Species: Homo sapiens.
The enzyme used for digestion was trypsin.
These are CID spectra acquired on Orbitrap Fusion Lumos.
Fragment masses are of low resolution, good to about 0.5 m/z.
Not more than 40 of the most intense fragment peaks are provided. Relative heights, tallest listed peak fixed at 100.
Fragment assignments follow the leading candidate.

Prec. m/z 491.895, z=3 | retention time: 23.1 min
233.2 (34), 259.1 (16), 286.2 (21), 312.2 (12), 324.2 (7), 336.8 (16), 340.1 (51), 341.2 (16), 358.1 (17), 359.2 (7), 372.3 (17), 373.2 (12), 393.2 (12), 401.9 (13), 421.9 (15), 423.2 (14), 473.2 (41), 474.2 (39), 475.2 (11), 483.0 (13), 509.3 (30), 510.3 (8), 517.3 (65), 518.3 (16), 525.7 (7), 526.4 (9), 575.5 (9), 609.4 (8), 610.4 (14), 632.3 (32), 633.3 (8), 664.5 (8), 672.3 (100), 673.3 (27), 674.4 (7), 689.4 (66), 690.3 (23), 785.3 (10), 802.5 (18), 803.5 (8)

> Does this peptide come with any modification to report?
Yes, modified as follows: dioxidation on M5 and carbamidomethylation on C10.

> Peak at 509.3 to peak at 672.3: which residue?
Difference 163.0, in line with methionine (M) with dioxidation (residue mass 163.0).

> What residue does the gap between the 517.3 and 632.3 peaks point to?
The observed gap, 115.0, agrees with the residue mass of aspartate (D), 115.0.

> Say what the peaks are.
517.3  y4
632.3  y5 +D
689.4  y6 +G
802.5  y7 +L
401.9  y7 2+
509.3  b4
672.3  b5 +M[+31.9898]
785.3  b6 +L
421.9  b7 2+ +G
664.5  b11 2+
510.3  b4 isotope
518.3  y4 isotope
633.3  y5 isotope
673.3  b5 isotope
690.3  y6 isotope
803.5  y7 isotope

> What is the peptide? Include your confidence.
HEELM[+31.9898]LGDPC[+57.0215]LK, 0.90

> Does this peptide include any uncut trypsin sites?
It has none.

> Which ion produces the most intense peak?
The peak at m/z 672.3 is assigned to b5, which represents the first 5 residues (HEELM), charge 1+.

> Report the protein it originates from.
Bifunctional glutamate/proline--tRNA ligase (EPRS1, P07814), residues 651 to 662.